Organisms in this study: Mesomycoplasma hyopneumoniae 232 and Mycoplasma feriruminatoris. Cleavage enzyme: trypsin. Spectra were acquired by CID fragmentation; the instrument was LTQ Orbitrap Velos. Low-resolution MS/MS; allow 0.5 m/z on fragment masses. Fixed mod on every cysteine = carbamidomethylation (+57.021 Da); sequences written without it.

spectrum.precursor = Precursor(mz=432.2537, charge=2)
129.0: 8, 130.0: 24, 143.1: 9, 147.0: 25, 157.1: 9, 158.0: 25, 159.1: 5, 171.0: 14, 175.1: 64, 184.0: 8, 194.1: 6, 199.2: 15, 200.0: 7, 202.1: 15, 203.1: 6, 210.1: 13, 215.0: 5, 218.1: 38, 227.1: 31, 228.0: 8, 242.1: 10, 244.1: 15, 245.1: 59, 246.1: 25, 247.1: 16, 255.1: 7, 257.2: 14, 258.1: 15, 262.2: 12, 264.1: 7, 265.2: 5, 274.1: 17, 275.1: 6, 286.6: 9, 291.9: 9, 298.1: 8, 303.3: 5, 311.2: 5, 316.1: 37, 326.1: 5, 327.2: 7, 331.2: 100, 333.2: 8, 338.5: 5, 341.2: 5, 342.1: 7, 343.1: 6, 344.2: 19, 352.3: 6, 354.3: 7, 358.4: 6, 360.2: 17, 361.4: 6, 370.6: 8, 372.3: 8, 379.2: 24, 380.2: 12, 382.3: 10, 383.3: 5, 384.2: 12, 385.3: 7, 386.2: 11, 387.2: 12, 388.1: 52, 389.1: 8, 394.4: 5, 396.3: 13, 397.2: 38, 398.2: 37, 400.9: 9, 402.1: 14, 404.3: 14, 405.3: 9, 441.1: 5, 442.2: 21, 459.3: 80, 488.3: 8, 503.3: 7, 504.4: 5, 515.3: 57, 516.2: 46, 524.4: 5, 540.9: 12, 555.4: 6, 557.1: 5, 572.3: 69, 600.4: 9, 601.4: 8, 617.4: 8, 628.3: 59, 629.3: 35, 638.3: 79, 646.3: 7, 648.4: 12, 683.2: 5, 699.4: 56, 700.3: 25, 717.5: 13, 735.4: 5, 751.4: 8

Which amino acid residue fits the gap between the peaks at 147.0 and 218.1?
Peak-to-peak difference 71.1; matches alanine (A), residue mass 71.0.

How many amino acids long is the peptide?
7 residues in total.

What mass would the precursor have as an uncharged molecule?
862.493 Da, obtained as 2 × (m/z − 1.00728).

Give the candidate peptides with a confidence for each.
QYLQIAK
Match probability: 99%
Other possibilities: none

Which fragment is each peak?
- 130.0: y1-17
- 147.0: y1
- 218.1: y2
- 264.1: a2
- 274.1: b2-18
- 331.2: y3
- 387.2: b3-18
- 388.1: b3-17
- 389.1: b3-17 M+1
- 442.2: y4-17
- 459.3: y4
- 515.3: b4-18
- 572.3: y5
- 628.3: b5-18
- 646.3: b5
- 699.4: b6-18
- 717.5: b6 or y6-18
- 735.4: y6

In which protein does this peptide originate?
Peptide chain release factor 1 (prfA, Q601F9, Mesomycoplasma hyopneumoniae), residues 34 to 40.

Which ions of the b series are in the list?
b5.

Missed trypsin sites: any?
Count: 0.

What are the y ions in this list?
y1, y2, y3, y4, y5 and y6.